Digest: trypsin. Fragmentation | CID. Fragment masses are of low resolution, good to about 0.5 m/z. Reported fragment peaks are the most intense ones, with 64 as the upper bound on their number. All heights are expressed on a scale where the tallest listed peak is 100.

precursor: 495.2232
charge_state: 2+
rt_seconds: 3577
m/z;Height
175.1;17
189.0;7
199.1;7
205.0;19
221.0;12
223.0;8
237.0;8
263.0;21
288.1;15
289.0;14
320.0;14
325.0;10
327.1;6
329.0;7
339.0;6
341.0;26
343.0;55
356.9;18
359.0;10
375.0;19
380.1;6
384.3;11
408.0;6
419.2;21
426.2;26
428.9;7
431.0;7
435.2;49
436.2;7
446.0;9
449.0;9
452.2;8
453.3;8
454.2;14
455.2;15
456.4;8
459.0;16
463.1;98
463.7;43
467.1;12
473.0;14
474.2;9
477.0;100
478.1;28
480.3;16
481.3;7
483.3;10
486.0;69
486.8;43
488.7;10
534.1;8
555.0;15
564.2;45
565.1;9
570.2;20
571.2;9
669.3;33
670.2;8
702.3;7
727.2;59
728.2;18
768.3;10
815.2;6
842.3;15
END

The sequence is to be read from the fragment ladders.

In neutral form, the 2+ precursor at m/z 495.2232 has a mass of 988.432 Da.

Series: y; read from: C-terminus; start: water plus a proton (19.018):
y1 175.1: +156.1 = R
y2 288.1: +113.0 = L/I
y3 435.2: +147.1 = F
y4 564.2: +129.0 = E
y5 727.2: +163.0 = Y
y6 842.3: +115.1 = D
From the final y ion to the whole peptide (MH+): 147.1 = perhaps F, or M(+15.99)

b ions read from the N-terminal end; the starting point is a proton (1.007):
b2 263.0: +262.0 = a gap, perhaps D + F, or D + M(+15.99), or M + M, or V + Y
b3 426.2: +163.2 = Y
b4 555.0: +128.8 = E
b5 702.3: +147.3 = F
b6 815.2: +112.9 = L/I
From the last b ion up to MH+ less water: 156.2 = R

Reading, N- to C-terminus: [147.1 Da]DYEFLR (unresolved stretches are given as masses). Any L could be I.

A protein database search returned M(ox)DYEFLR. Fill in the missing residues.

The gap of 147.1 is M(ox), calculated 147.035.
Peptide mass: 988.432 Da (calculated).

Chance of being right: 0.99
Annotated peaks: 175.1 y1 | 263.0 b2 | 288.1 y2 | 408.0 b3-H2O | 426.2 b3 | 435.2 y3 | 436.2 y3 M+1 | 486.0 parent-H2O 2+ | 555.0 b4 | 564.2 y4 | 565.1 y4 M+1 | 702.3 b5 | 727.2 y5 | 728.2 y5 M+1 | 815.2 b6 | 842.3 y6